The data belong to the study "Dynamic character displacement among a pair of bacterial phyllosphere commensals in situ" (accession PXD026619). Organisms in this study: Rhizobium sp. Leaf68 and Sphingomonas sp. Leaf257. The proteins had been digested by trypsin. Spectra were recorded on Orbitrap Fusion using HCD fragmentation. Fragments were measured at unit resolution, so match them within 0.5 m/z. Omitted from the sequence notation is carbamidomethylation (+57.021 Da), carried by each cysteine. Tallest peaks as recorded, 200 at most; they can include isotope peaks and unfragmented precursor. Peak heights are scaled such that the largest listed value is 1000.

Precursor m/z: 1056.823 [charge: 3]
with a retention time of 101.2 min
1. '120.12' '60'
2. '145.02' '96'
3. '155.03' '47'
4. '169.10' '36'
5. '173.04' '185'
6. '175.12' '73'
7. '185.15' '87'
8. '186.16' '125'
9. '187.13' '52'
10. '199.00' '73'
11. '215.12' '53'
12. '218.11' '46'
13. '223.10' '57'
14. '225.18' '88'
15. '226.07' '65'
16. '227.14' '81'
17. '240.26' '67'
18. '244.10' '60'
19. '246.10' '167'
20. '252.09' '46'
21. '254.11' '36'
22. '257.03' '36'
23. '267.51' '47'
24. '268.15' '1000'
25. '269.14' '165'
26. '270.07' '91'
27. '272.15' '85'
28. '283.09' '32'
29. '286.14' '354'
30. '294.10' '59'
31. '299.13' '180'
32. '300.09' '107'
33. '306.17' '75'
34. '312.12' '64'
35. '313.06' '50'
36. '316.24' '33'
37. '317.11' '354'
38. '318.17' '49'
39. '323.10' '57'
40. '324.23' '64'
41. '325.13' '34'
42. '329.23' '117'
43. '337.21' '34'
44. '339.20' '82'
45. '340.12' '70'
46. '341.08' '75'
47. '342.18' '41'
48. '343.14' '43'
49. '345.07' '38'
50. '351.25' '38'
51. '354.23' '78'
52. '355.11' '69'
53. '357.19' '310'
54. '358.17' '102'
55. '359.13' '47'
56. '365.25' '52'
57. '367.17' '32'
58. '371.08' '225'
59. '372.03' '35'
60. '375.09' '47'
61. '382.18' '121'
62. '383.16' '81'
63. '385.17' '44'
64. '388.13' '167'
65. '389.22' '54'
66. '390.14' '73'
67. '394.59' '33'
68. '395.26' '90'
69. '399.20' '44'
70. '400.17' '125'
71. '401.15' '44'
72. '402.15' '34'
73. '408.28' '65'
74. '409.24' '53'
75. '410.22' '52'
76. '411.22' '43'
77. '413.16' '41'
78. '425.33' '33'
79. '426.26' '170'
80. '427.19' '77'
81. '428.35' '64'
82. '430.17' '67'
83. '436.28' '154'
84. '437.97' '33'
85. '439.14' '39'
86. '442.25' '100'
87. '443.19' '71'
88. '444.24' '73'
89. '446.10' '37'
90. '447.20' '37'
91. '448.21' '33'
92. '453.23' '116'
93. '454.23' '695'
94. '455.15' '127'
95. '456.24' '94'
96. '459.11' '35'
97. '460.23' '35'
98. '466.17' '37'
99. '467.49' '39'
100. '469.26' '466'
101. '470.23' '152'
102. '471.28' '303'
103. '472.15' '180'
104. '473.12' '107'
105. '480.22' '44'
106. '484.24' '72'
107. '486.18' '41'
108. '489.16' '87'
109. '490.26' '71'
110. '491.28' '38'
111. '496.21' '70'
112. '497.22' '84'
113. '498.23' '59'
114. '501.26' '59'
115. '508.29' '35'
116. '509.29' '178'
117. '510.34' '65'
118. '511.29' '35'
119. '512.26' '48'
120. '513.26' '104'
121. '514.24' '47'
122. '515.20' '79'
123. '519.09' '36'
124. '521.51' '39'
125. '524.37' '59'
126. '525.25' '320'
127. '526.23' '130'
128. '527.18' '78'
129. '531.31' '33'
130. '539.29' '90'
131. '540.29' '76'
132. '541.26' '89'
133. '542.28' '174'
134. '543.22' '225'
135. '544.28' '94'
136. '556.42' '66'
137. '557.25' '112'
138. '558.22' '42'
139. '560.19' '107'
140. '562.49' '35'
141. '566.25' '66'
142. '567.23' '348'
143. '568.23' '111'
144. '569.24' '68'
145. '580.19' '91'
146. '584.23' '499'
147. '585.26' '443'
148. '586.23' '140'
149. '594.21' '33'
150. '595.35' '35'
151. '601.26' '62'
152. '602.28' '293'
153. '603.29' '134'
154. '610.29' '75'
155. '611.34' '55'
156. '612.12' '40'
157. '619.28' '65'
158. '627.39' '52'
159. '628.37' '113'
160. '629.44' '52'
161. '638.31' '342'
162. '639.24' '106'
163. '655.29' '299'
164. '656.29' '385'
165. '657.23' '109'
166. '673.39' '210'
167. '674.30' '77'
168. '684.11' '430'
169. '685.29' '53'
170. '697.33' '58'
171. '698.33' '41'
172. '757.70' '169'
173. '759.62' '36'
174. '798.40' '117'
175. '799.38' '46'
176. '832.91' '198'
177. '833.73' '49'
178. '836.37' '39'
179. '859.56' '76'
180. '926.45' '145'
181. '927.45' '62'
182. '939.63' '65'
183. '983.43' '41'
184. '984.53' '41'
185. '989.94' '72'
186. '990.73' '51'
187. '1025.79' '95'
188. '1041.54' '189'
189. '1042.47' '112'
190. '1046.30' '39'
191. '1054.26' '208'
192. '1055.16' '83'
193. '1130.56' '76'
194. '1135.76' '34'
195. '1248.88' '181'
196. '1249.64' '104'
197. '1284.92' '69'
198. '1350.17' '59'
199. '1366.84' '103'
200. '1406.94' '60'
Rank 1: ATIANMAPEYGATCGFFPIDDKTLDYMR, 0.99
Theoretical neutral mass: 3167.4402 Da | Bonds covered: 17 of 27 | Neutral mass: 3167.447 Da | Order taken from the database: A1-T2, P8-Y10, T13-D20
Peak annotations: 175.12 -> y1; 306.17 -> y2; 469.26 -> y3; 584.23 -> y4; 697.33 -> y5; 798.40 -> y6; 926.45 -> y7; 1041.54 -> y8; 989.94 -> y16++; 1025.79 -> y17++; 1054.26 -> y18++; 1248.88 -> y21++; 173.04 -> b2; 286.14 -> b3; 357.19 -> b4; 471.28 -> b5; 602.28 -> b6; 673.39 -> b7; 566.25 -> y4-H2O; 155.03 -> b2-H2O; 268.15 -> b3-H2O; 339.20 -> b4-H2O; 453.23 -> b5-H2O; 454.23 -> b5-NH3; 655.29 -> b7-H2O; 656.29 -> b7-NH3; 329.23 -> a4; 684.11 -> y17+++ or y11++; 120.12 -> F immonium; 358.17 -> b4 13C; 455.15 -> b5-NH3 13C; 470.23 -> y3 13C; 603.29 -> b6 13C; 657.23 -> b7-NH3 13C; 674.30 -> b7 13C; 799.38 -> y6 13C; 927.45 -> y7 13C; 1042.47 -> y8 13C